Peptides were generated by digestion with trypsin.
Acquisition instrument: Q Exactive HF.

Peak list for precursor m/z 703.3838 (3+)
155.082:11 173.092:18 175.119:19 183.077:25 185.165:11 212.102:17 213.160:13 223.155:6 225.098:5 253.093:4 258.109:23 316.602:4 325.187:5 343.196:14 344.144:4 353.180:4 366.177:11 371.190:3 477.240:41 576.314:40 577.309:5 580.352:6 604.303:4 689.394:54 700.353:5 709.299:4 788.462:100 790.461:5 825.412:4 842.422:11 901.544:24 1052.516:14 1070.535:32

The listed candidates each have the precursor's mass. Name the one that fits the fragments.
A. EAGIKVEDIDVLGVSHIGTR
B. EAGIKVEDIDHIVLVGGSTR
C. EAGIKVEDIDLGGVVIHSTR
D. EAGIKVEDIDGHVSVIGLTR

EAGIKVEDIDHIVLVGGSTR, labeled B.

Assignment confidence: 0.99
Annotation: y8 at 788.46, y7 at 689.39, y5 at 477.24, y6 at 576.31, b10 at 1070.54, b2-H2O at 183.08, y9 at 901.54, b3 at 258.11, y1 at 175.12, a2 at 173.09, b10-H2O at 1052.52, a4 at 343.20, IV internal at 213.16, IDH internal at 366.18, b8 at 842.42, IV-CO internal at 185.17, b6-H2O at 580.35, y11++ at 577.31, DH-CO internal at 225.10, DH internal at 253.09, b11++ at 604.30, VED internal at 344.14, b4-H2O at 353.18, b4 at 371.19